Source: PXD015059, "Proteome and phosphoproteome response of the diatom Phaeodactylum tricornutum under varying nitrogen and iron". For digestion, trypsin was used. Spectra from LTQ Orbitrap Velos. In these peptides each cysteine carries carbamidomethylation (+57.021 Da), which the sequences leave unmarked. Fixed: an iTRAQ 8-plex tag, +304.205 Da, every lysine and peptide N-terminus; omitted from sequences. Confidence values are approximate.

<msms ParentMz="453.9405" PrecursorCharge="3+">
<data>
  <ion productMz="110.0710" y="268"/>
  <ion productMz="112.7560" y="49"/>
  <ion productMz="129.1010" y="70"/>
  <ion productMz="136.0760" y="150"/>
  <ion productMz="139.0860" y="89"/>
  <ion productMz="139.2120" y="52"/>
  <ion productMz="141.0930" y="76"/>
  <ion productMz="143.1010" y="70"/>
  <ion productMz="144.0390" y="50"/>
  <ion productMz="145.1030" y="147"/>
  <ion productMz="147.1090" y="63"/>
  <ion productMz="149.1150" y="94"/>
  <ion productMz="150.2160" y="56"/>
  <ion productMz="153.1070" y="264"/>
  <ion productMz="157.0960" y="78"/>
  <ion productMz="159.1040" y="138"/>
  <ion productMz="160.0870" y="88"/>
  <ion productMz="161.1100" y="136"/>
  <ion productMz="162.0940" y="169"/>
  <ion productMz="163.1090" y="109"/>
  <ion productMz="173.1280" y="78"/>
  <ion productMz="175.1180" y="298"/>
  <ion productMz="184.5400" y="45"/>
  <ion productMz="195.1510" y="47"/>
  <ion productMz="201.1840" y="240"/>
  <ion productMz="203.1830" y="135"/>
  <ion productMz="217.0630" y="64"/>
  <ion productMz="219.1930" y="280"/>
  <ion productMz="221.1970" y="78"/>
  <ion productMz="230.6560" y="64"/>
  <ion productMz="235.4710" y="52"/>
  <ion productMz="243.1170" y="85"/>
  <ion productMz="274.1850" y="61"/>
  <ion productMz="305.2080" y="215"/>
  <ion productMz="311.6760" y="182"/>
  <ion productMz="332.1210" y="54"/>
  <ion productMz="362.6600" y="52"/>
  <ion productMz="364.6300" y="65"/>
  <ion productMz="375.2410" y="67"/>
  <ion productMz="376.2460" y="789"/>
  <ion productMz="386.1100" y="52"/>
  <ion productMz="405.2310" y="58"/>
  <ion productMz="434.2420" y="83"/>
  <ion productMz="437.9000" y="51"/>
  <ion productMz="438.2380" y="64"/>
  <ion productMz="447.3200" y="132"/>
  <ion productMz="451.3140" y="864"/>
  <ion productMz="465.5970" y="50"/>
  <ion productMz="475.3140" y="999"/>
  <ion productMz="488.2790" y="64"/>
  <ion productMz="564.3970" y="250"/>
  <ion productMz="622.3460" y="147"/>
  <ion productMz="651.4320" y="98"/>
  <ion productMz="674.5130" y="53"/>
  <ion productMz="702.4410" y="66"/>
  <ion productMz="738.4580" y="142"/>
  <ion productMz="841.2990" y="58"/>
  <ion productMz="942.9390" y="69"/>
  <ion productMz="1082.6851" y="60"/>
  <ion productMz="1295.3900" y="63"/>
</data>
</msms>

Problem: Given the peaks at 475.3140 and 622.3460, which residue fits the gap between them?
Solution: The distance between the peaks is 147.0320, which fits the residue mass of methionine (M) with oxidation, 147.0354.

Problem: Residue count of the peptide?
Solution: A total of 7 residues.

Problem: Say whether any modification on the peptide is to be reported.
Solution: Yes (oxidation on M3).

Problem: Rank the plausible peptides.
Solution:
* AVM[+15.9949]SSLK	high

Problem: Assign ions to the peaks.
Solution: 305.2080: whole tag; 376.2460: b1; 434.2420: y5-H2O++; 447.3200: a2; 451.3140: y1; 475.3140: b2; 564.3970: y2; 622.3460: b3; 651.4320: y3; 738.4580: y4

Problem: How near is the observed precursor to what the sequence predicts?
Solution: The error is -4.1 ppm, given a calculated m/z of 453.9424.

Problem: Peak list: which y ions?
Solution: y1, y2, y3 and y4.

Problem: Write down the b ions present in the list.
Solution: b1, b2 and b3.

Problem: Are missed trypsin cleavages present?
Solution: No.